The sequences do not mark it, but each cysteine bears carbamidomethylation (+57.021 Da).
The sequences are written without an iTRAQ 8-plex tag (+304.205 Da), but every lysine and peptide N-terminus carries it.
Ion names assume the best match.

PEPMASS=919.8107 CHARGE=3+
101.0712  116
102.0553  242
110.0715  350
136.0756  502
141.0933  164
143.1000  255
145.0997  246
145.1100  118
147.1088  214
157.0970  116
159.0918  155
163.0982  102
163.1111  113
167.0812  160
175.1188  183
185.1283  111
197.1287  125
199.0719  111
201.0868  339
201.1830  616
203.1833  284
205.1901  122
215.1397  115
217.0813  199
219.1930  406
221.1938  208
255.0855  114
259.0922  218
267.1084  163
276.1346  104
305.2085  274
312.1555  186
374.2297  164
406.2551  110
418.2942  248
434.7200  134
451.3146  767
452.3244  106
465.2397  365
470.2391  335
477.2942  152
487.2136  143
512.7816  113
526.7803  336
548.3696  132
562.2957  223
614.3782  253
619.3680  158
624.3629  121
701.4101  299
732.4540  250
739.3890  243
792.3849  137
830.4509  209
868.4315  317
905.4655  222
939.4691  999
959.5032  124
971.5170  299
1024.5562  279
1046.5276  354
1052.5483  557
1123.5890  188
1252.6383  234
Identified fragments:
ion	m/z
imm(Q)	101.0712
imm(E)	102.0553
imm(Y)	136.0756
y1	175.1188
b1	406.2551
b3	619.3680
b4	732.4540
y8	971.5170
b6	1024.5562
Peptide: TNVLYELAQYASEPSEQELLR
P(correct): 0.90
Elemental formula: C115[13C]7H193N30[15N]O41
Monoisotopic mass: 2756.4175 Da
Protein: NADPH--cytochrome P450 reductase (POR, P16435)
Order not fixed by the main ion series: N2-V3, Y5-E6, L7-E13, P14-L20

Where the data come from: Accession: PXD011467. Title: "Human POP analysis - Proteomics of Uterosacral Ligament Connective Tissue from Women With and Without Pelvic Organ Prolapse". The sample originates from Homo sapiens. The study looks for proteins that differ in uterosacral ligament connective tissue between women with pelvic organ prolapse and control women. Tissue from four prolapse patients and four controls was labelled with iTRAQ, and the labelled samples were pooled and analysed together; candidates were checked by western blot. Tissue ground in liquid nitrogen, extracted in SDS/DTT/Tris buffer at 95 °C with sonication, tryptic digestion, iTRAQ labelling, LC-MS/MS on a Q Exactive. Recorded for this sample: material: uterosacral ligament connective tissue. The digesting enzyme was trypsin. Source instrument: Q Exactive.